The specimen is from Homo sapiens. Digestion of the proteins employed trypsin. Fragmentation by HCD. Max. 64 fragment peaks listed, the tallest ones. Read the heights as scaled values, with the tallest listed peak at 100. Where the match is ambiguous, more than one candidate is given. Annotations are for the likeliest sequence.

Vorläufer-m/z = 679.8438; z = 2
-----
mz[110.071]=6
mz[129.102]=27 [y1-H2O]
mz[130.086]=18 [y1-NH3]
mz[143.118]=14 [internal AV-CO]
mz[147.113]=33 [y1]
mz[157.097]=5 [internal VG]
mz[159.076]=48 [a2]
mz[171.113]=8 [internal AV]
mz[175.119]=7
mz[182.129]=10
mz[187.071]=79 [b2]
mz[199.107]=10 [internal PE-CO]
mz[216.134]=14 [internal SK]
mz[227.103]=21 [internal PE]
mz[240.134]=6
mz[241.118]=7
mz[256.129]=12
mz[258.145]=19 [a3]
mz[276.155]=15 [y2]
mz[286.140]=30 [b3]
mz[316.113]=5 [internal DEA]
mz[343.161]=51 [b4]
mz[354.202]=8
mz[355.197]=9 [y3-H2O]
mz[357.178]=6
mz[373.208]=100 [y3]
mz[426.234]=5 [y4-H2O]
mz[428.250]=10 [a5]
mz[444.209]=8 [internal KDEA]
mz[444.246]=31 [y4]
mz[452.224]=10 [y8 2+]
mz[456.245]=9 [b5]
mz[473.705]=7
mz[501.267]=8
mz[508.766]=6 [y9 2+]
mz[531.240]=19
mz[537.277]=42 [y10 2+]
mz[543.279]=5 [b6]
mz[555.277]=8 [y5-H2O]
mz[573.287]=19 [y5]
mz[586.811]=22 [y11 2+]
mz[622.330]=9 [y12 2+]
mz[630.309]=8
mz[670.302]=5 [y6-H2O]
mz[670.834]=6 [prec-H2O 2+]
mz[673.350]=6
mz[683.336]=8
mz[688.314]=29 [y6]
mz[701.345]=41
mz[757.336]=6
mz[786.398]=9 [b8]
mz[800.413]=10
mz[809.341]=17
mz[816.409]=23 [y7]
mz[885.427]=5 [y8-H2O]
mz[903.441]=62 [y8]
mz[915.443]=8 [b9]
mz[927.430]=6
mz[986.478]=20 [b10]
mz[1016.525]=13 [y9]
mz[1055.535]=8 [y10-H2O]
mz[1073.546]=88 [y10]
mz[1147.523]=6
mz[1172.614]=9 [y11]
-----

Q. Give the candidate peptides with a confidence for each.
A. DAVGLSKDEAPEK, probability 0.99

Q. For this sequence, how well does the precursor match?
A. Referenced to the computed m/z of 679.8435, the error is +0.4 ppm.

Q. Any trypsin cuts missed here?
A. The chain stayed uncut after K7, which makes 1.

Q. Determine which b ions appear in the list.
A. b2, b3, b4, b5, b6, b8, b9 and b10.

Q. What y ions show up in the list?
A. y1, y2, y3, y4, y5, y6, y7, y8, y9, y10, y11 and y12.